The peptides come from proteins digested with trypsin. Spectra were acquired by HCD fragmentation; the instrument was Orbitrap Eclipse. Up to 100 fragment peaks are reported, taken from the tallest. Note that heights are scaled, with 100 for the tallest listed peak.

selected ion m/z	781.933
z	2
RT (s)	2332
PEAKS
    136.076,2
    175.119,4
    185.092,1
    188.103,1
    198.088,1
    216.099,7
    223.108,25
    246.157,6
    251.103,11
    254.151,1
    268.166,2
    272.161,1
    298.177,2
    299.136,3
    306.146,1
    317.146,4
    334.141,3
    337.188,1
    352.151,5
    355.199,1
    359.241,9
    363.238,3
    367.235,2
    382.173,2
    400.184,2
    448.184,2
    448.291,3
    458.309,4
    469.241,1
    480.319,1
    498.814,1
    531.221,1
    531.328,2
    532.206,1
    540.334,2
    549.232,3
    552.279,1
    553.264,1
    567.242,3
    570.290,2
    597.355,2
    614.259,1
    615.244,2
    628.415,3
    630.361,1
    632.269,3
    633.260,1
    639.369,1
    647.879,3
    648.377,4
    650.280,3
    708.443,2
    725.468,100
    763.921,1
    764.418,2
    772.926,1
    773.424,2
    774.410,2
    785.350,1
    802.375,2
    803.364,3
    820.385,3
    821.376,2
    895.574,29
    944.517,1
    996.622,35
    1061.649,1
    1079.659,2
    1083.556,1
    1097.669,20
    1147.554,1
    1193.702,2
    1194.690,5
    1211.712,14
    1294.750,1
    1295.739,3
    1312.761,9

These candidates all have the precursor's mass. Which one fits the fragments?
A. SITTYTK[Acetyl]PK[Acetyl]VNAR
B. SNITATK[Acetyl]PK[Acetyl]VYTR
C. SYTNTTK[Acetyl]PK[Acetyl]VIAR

C. Matching b and y ions: 2 for A, 1 for B and 17 for C.

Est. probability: 90%
Identified fragments: 136.076: Imm-Y | 175.119: y1 | 188.103: TN-28 internal | 198.088: TN-18 internal | 216.099: TN internal | 223.108: a2 | 246.157: y2 | 251.103: b2 | 254.151: TK[Acetyl]-18 internal | 268.166: K[Acetyl]P internal | 272.161: TK[Acetyl] internal | 299.136: TNT-18 internal | 317.146: TNT internal | 334.141: b3-18 | 352.151: b3 | 359.241: y3 | 363.238: y6^2 | 367.235: PK[Acetyl]V internal | 448.184: b4-18 | 448.291: y7^2 | 458.309: y4 | 480.319: PK[Acetyl]VI internal | 498.814: y8^2 | 540.334: y9-18^2 | 549.232: b5-18 | 567.242: b5 | 597.355: y10-18^2 | 628.415: y5 | 647.879: y11-18^2 | 648.377: y11-17^2 | 650.280: b6-18 | 708.443: y6-17 | 725.468: y6 | 772.926: p-18^2 | 773.424: p-17^2 | 820.385: b7-18 | 821.376: b7-17 | 895.574: y7 | 996.622: y8 | 1079.659: y9-18 | 1097.669: y9 | 1193.702: y10-18 | 1194.690: y10-17 | 1211.712: y10 | 1294.750: y11-18 | 1295.739: y11-17 | 1312.761: y11